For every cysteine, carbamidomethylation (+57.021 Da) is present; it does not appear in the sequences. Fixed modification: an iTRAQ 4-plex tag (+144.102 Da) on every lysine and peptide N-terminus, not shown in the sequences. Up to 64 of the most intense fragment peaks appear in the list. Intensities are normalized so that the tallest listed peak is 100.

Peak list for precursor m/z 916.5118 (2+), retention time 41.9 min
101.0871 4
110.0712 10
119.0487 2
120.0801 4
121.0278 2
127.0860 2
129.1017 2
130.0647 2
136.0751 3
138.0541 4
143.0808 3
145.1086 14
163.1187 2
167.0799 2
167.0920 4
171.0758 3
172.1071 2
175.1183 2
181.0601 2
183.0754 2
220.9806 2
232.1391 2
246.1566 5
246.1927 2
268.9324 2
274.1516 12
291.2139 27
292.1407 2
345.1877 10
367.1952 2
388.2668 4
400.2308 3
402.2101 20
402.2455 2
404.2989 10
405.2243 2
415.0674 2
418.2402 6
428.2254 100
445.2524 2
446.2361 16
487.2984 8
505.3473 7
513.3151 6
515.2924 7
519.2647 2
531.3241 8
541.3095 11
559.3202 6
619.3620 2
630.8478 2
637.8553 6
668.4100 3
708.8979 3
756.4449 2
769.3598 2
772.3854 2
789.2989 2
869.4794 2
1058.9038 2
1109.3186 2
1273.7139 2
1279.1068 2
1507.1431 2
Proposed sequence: EATIPGHLNSYTIK
ID confidence: almost certain
Modifications: only the fixed ones
Calculated monoisotopic mass: 1831.0083 Da
Precursor mass error: +0.4 ppm
Intensity explained: 65%
Bond coverage: 9 of 13
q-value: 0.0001
Source protein: Fibronectin (FN1, P02751)
Residues: 656-669
Organism: Homo sapiens
Neutral mass: 1831.009 Da
Fragment annotation: y1+ (291.2139); y2+ (404.2989); y3+ (505.3473); y4+ (668.4100); y6+ (869.4794); y10+ (1273.7139); b1+ (274.1516); b2+ (345.1877); b3+ (446.2361); b4+ (559.3202); b3-H2O+ (428.2254); b4-H2O+ (541.3095); a1+ (246.1566); a3+ (418.2402); a4+ (531.3241); internal-PGH (292.1407); internal-IPGH (405.2243); internal-PGHLN (519.2647); immonium H (110.0712); immonium Y (136.0751); intact tag (145.1086)

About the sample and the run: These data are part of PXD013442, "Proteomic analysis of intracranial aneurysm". Sample: Homo sapiens. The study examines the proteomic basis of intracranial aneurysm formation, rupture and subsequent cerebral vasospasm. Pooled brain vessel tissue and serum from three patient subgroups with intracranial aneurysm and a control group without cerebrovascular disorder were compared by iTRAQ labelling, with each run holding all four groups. Sample details: material: brain vessel tissue; groups in itraq mix: control and three intracranial aneurysm subgroups (pooled). Proteins were subjected to digestion with trypsin. Precursors were fragmented using HCD; instrument: LTQ Orbitrap.